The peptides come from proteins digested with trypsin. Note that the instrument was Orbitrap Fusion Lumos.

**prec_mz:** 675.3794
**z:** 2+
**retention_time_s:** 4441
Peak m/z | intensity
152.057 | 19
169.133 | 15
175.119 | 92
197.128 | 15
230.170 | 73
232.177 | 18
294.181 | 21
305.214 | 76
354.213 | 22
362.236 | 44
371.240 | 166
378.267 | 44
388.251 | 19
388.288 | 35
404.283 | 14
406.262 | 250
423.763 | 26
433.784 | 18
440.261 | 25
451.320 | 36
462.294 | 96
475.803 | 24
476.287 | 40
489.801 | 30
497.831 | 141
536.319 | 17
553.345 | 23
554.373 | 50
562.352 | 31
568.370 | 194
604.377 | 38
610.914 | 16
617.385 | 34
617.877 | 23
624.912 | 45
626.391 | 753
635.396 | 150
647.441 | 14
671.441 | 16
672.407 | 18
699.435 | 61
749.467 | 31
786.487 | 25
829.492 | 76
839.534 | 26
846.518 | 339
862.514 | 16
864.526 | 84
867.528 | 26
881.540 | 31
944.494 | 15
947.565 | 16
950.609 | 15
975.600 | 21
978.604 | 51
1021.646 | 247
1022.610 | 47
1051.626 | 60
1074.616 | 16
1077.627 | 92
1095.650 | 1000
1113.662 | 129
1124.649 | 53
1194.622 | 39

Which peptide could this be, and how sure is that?
(+304.21)-TPPVLS(+79.97)PVR - 0.99

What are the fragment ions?
y1 175.12
internal PPV 294.18
tag ion 305.21
y3-NH3 354.21
y3 371.24
a1 378.27
b1 406.26
y8-H3PO4 2+ 423.76
y4-H3PO4 440.26
y5-H3PO4 553.35
prec-H3PO4 2+ 626.39
a4 671.44
b4 699.44
y7-H3PO4 749.47
y8-H3PO4 846.52
b6-H3PO4 881.54
y8 944.49

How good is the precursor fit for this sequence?
Taking 675.3793 as the calculated m/z, the error equals +0.2 ppm.

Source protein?
Transcription initiation factor TFIID subunit 3 (Taf3, Q5HZG4), residues 224 to 232.